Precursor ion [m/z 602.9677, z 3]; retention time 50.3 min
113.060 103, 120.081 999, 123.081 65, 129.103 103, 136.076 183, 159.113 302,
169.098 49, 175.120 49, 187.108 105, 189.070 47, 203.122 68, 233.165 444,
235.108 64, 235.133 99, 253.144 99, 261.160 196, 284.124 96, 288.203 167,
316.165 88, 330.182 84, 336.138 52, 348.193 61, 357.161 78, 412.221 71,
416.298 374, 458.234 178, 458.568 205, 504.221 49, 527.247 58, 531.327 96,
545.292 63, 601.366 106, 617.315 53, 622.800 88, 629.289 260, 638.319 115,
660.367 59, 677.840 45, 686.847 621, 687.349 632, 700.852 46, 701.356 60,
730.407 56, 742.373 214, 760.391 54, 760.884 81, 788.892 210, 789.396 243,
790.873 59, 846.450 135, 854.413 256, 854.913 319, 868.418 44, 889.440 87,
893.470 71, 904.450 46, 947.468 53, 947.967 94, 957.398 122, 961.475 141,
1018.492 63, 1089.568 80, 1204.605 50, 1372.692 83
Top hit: VMGFPADKDWEDIRK
Reliability: 0.99
Formula: C81H123N21O24S | Neutral mass: 1805.881 Da | Order not fixed by the main ion series: I13-K15
Annotation:
| m/z | ion |
|---|---|
| 120.081 | Imm-F |
| 129.103 | y(1)-H2O |
| 203.122 | a(2) |
| 284.124 | int. PAD |
| 316.165 | int. FPA |
| 336.138 | int. MGF |
| 412.221 | int. PADK |
| 416.298 | y(3) |
| 527.247 | int. PADKD |
| 531.327 | y(4) |
| 545.292 | y(8)^2+ |
| 638.319 | y(10)^2+ |
| 660.367 | y(5) |
| 677.840 | y(11)-H2O^2+ |
| 686.847 | y(11)^2+ |
| 687.349 | y(11)^2+ isotope |
| 760.391 | y(12)^2+ |
| 788.892 | y(13)^2+ |
| 789.396 | y(13)^2+ isotope |
| 846.450 | y(6) |
| 854.413 | y(14)^2+ |
| 854.913 | y(14)^2+ isotope |
| 961.475 | y(7) |
| 1089.568 | y(8) |
| 1204.605 | y(9) |
| 1372.692 | y(11) |

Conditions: Organism(s): Homo sapiens. Fragmentation was carried out by HCD.